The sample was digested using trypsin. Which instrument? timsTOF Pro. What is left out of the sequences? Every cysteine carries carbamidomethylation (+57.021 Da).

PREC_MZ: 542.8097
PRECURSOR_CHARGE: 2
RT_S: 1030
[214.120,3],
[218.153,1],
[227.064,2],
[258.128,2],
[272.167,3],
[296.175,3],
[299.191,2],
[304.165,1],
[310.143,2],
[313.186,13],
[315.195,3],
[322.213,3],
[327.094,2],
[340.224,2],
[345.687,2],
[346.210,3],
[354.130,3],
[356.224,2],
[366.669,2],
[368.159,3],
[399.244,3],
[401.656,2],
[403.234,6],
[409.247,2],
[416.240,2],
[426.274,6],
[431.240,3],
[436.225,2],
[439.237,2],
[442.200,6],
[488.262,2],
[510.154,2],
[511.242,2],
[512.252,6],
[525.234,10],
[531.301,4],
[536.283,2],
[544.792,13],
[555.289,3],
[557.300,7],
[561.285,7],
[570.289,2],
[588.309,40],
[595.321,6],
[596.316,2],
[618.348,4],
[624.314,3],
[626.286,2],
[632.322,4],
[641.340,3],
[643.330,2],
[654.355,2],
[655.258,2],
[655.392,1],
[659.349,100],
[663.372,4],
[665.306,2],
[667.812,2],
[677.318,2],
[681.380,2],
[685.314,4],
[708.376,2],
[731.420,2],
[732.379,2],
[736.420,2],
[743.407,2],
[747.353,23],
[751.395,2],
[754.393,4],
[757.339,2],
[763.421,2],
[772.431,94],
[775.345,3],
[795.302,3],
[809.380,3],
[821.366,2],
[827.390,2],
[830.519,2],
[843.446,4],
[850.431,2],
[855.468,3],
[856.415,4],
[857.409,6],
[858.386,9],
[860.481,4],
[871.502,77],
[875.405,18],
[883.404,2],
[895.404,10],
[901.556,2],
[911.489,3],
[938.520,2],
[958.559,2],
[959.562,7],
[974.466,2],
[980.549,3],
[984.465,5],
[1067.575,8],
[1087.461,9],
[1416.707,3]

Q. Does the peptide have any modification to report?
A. The answer is no.

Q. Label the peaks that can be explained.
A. 218.153 y2, 346.210 y4, 403.234 y5, 588.309 y7, 659.349 y8, 772.431 y9, 871.502 y10, 214.120 b2, 313.186 b3, 426.274 b4, 938.520 b11, 409.247 b4-NH3, 850.431 b10-NH3

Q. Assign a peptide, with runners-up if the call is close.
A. NVVLAGQGGAAK (0.99)

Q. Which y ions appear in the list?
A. y2, y4, y5, y7, y8, y9 and y10.

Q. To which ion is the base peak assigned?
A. The ion observed at m/z 659.349 is y8. It represents the last 8 residues (AGQGGAAK), charge 1+.

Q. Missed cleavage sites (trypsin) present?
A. None present.